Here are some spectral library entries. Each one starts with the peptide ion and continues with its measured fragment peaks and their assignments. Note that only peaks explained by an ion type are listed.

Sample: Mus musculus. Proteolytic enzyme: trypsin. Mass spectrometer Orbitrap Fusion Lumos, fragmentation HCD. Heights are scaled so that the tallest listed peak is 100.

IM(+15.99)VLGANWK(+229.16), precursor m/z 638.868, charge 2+
159.092	2	imm(W)
171.113	2	int LG
185.165	5	int VL-CO
197.129	8	b2-CH4SO+
213.160	3	int VL
219.116	12	int M(+15.99)V-CO
230.170	25	whole tag
242.150	2	int LGA
243.109	2	int GAN
247.111	9	int M(+15.99)V
261.127	82	b2+
270.181	3	int VLG
296.197	9	b3-CH4SO+
332.201	2	a3+
342.185	2	b3-H2O+
360.196	37	b3+
376.276	47	y1+
545.329	2	y2-NH3+
562.355	39	y2+
659.372	7	y3-NH3+
676.398	44	y3+
747.436	22	y4+
787.431	9	y5-NH3+
804.457	100	y5+
900.514	6	y6-NH3+
917.540	52	y6+
999.583	5	y7-NH3+
1016.609	35	y7+
ID confidence: 99%

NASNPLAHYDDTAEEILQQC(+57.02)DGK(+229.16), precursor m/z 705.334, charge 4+
158.092	29	a2+
186.087	26	b2+
199.181	7	int IL-CO
201.087	8	int AE
227.176	9	int IL
230.170	22	whole tag
241.082	8	int EE-H2O
242.150	11	int LQ
255.109	9	b3-H2O+
259.093	12	int EE
369.152	7	b4-H2O+
376.276	22	y1+
409.706	13	y5-H2O++
433.298	100	y2+
473.735	10	y6-H2O++
548.325	70	y3+
708.355	80	y4+
818.402	10	y5-H2O+
819.388	27	y5-NH3+
836.413	41	y5+
947.446	26	y6-NH3+
964.472	16	y6+
1077.556	7	y7+
1198.511	7	b11+
1370.596	8	b13+
1628.680	9	b15+
ID confidence: 99%

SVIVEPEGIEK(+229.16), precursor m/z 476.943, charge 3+
159.113	44	a2+
185.165	12	int VI-CO
187.071	4	int EG
187.108	16	b2+
199.108	11	int EP-CO
209.092	6	int EP-H2O
213.160	10	int VI
227.103	14	int EP
229.118	3	int VE
230.170	19	whole tag
244.157	7	y2-H2O++
284.124	17	int PEG
300.192	17	b3+
342.202	3	int IVE
376.276	60	y1+
397.208	5	int PEGI
399.260	6	b4+
451.264	3	y6++
487.308	17	y2-H2O+
505.318	100	y2+
528.303	3	b5+
618.402	8	y3+
675.423	31	y4+
786.456	7	y5-H2O+
804.466	11	y5+
901.518	10	y6+
ID confidence: 99%

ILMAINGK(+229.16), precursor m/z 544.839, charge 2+
175.090	8	int MA-CO
199.180	43	a2+
203.085	15	int MA
217.137	6	int LM-CO
227.175	54	b2+
230.170	64	whole tag
245.132	8	int LM
316.169	17	int LMA
358.216	13	b3+
376.276	38	y1+
401.259	4	a4+
429.253	7	b4+
433.297	44	y2+
530.314	12	y3-NH3+
547.340	100	y3+
643.397	6	y4-NH3+
660.424	44	y4+
731.460	41	y5+
845.475	4	y6-NH3+
862.502	26	y6+
ID confidence: 99%